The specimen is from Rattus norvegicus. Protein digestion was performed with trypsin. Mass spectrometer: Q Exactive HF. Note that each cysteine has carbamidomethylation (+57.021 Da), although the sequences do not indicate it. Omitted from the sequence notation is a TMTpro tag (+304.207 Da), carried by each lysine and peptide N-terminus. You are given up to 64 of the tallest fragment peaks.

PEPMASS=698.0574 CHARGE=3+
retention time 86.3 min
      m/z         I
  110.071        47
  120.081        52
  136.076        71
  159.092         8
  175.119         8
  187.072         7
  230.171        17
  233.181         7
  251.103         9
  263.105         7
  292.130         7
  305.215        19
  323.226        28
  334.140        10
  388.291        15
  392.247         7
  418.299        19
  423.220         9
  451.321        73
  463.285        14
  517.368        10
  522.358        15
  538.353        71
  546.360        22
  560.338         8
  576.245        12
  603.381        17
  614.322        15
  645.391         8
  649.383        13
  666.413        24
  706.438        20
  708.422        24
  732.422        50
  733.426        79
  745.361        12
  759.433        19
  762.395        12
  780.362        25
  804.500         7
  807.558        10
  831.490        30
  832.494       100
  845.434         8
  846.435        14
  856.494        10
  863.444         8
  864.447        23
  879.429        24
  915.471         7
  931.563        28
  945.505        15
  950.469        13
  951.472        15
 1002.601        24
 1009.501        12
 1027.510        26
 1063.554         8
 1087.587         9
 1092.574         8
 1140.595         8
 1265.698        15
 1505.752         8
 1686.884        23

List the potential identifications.
LQGEVVAFDYQSK (99%)

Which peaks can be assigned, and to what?
- y1, 451.321
- y2, 538.353
- immonium Y, 136.076
- immonium F, 120.081
- b4, 732.422
- b5, 831.490
- y3, 666.413
- b2, 546.360
- cleaved tag, 305.215
- b1, 418.299
- b3, 603.381
- y3-NH3, 649.383
- int. AFD, 334.140

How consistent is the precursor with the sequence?
We calculate m/z 698.0572, so the error is +0.3 ppm.

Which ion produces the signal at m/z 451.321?
That's y1 at m/z 451.321, in other words the last residue (K), charge 1+.

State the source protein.
Protein LSM12 homolog (Lsm12, A6HJG9), residues 25 to 37.